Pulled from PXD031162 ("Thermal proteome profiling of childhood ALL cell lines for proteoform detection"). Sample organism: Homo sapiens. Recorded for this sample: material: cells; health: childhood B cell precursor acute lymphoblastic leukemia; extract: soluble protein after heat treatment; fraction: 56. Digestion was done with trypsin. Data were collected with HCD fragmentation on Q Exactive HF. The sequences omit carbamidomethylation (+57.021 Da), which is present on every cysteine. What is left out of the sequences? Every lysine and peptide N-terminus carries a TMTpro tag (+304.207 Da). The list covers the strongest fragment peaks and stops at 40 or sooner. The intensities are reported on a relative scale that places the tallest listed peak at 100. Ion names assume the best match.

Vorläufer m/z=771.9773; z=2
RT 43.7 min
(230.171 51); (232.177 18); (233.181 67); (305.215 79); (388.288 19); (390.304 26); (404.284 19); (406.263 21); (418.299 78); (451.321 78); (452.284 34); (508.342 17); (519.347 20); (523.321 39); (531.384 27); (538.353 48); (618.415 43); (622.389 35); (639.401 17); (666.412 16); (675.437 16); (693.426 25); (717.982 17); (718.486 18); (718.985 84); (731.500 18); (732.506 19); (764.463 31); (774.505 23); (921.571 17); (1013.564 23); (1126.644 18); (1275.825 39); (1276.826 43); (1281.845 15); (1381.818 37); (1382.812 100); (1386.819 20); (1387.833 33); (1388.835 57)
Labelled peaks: 305.22 is whole tag, 451.32 is y1, 452.28 is b1, 523.32 is b2, 538.35 is y2, 622.39 is b3, 666.41 is y3, 693.43 is b4, 764.46 is b5, 921.57 is y6
First choice: FAVAALQSK
ID confidence: secure
PTMs: only the fixed ones | Chemical formula: C59[13C]14H121N13[15N]4O18 | Precursor mass error: -1.7 ppm | Cleavages seen: 8 of 8 | Protein's organism: Homo sapiens | Residues the ladder does not order: none